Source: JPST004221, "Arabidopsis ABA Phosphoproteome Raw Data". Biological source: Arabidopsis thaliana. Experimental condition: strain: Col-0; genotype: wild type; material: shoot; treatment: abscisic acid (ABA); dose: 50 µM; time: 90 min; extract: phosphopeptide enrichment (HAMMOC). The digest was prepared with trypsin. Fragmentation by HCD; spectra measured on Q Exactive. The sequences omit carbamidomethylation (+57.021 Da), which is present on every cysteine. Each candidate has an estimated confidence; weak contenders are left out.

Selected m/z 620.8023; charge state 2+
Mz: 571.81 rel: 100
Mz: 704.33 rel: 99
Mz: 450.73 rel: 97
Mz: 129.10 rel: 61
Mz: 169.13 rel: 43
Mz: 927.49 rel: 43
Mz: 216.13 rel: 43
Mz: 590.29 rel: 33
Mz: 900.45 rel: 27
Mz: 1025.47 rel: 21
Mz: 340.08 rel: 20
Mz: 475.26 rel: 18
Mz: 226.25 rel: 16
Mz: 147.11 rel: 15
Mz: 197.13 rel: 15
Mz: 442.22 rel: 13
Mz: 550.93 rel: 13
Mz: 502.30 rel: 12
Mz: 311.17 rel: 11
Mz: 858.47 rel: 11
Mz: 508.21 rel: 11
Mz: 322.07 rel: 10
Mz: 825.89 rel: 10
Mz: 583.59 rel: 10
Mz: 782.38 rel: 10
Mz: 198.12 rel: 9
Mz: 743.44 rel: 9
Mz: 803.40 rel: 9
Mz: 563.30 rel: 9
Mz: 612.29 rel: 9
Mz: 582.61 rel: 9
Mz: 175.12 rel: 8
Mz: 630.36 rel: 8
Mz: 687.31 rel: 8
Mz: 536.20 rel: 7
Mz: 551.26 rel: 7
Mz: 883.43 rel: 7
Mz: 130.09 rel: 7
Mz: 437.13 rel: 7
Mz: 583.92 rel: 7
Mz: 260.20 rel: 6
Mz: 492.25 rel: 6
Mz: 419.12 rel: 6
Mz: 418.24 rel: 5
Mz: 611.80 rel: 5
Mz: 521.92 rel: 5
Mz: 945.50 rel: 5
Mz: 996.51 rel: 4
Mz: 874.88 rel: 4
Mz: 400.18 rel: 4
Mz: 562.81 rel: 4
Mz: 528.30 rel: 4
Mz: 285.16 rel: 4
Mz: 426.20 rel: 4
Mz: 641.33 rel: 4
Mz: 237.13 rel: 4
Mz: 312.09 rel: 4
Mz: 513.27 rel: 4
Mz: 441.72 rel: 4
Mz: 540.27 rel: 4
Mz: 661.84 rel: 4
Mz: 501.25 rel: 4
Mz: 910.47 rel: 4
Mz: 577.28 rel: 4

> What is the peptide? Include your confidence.
SKS[Phospho]DLQNQLK
Probability: 99%
Other contenders: none close

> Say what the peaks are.
y1-H2O 129.10, y1-NH3 130.09, y1 147.11, b2-H2O 198.12, b2 216.13, y2 260.20, b3-H3PO4 285.16, b4-H3PO4 400.18, b8-H3PO4²⁺ 442.22, y4 502.30, b5-H3PO4 513.27, y9-H3PO4²⁺ 528.30, precursor-H3PO4²⁺ 571.81, y9²⁺ 577.28, precursor-NH3²⁺ 612.29, y5 630.36, b6-H3PO4 641.33, y6 743.44, y7 858.47, b8-H3PO4 883.43, y8-H3PO4 927.49, b9-H3PO4 996.51, y8 1025.47

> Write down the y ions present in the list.
y1, y2, y4, y5, y6, y7, y8 and y9.

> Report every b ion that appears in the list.
b2.

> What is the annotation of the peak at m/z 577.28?
m/z 577.28, ion y9²⁺, the last 9 residues (KSDLQNQLK), charge 2+.